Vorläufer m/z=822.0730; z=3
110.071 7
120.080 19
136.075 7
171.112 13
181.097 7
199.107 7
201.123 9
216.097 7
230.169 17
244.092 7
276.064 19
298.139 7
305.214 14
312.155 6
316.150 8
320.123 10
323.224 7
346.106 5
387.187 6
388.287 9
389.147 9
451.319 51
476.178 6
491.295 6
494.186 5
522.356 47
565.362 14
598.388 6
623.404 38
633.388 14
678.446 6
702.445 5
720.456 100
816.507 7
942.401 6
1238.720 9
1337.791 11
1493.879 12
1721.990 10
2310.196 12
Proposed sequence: MSSFGDFVALSDIC[+57.0215]DVPTAK[+304.2071]
Probability: 0.90
Modified residues: carbamidomethylation on C14 and a TMTpro tag on K20 | Elemental formula: C102[13C]7H171N23[15N]2O35S2 | Intensity explained: 68% | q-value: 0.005 | Organism: Mus musculus | Neutral mass: 2463.197 Da | Stretches of unproven order: M1-A9, L10-V16
Interpreted peaks: y1 (451.32), y2 (522.36), y3 (623.40), y4 (720.46), b9 (942.40), y4-H2O (702.45), int VA (171.11), int PT-H2O (181.10), int PT (199.11), int LS (201.12), int C[+57.0215]D (276.06), int LSD-H2O (298.14), int DVP (312.16), int LSD (316.15), int FGD (320.12), int ALSD (387.19), int DIC[+57.0215] (389.15), int SDIC[+57.0215] (476.18), Imm-F (120.08), tag ion (305.21)

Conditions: The sample was prepared from Mus musculus. Recorded for this sample: material: chondrocytes; extract: total protein (unenriched); fraction: 12. Proteolytic enzyme: trypsin. Spectra from Orbitrap Fusion Lumos.